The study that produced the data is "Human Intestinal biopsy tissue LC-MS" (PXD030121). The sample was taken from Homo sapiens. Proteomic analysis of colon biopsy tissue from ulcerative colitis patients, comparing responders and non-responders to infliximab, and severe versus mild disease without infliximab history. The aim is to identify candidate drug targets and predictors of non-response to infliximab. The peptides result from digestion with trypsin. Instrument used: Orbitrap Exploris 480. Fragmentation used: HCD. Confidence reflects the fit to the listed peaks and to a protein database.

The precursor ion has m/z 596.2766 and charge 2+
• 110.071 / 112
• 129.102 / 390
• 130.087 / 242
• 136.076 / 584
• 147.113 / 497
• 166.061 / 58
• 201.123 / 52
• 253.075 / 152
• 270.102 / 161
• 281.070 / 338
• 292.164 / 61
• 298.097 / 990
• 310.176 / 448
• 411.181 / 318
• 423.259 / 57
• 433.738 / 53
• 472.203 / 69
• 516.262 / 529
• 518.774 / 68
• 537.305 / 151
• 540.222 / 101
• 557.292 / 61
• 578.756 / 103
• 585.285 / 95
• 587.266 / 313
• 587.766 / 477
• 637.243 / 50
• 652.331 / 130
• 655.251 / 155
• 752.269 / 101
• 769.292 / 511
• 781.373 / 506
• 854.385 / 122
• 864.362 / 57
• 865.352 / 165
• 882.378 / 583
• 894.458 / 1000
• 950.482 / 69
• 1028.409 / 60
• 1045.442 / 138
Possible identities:
  C[Carbamidomethyl]HLEDNLYK - secure
Modified residues: carbamidomethylation on C1 | Formula: C51H78N14O17S | Bond coverage: 8 of 8 | From protein: Integrin beta-2 (ITGB2, P05107) | Location: 286-294 | Residues the ladder does not order: none
Fragment assignments:
110.07	immonium H
129.10	y1-H2O
130.09	y1-NH3
136.08	immonium Y
147.11	y1
270.10	a2
292.16	y2-H2O
298.10	b2
310.18	y2
411.18	b3
423.26	y3
472.20	internal LEDN
516.26	y8^2
537.31	y4
540.22	b4
587.27	prec-H2O^2
587.77	prec-NH3^2
637.24	b5-H2O
652.33	y5
655.25	b5
752.27	b6-NH3
769.29	b6
781.37	y6
854.39	a7
864.36	b7-H2O
865.35	b7-NH3
882.38	b7
894.46	y7
1028.41	b8-NH3
1045.44	b8